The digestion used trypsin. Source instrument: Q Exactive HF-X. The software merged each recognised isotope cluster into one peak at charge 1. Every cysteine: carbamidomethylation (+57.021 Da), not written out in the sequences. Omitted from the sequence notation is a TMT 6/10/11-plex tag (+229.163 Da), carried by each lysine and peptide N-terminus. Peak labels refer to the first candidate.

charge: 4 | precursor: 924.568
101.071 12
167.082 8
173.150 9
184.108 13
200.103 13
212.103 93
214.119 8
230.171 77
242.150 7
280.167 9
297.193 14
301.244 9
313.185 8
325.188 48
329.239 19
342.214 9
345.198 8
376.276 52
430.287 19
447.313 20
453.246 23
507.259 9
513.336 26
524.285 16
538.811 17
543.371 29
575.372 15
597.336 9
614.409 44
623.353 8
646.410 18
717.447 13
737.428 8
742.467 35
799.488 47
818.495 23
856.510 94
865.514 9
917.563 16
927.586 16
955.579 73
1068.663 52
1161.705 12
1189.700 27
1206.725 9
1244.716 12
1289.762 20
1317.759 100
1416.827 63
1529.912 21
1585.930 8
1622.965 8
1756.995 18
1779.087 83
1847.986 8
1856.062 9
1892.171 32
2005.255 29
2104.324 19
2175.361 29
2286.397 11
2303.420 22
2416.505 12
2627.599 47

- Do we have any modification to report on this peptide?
  No modification to report.

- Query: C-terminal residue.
  Lysine, K.

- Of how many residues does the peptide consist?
  26 residues in total.

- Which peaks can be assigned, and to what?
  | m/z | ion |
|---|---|
| 376.276 | y1 |
| 513.336 | y2 |
| 737.428 | y4 |
| 1779.087 | y9 |
| 1892.171 | y10 |
| 2005.255 | y11 |
| 2104.324 | y12 |
| 2175.361 | y13 |
| 2303.420 | y14 |
| 2416.505 | y15 |
| 2627.599 | y17 |
| 329.239 | b1 |
| 430.287 | b2 |
| 543.371 | b3 |
| 614.409 | b4 |
| 742.467 | b5 |
| 799.488 | b6 |
| 856.510 | b7 |
| 955.579 | b8 |
| 1068.663 | b9 |
| 2286.397 | y14-NH3 |
| 301.244 | a1 |
| 927.586 | a8 |
| 184.108 | int. PN-CO |
| 200.103 | int. AQ |
| 212.103 | int. PN |
| 214.119 | int. GGV |
| 242.150 | int. IQ |
| 313.185 | int. IAQ |
| 325.188 | int. LPN |
| 453.246 | int. PNIQ |
| 524.285 | int. PNIQA |
| 623.353 | int. PNIQAV |
| 101.071 | Imm-Q |
| 230.171 | whole tag |

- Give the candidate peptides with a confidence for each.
  VTIAQGGVLPNIQAVLLPKKTESHHK
Estimated confidence: secure
Competing matches: n/a

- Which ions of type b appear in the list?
  b1, b2, b3, b4, b5, b6, b7, b8 and b9.

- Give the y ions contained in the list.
  y1, y2, y4, y9, y10, y11, y12, y13, y14, y15 and y17.

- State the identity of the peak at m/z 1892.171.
  The ion y10 accounts for m/z 1892.171: the last 10 residues (LPKKTESHHK), charge 1+.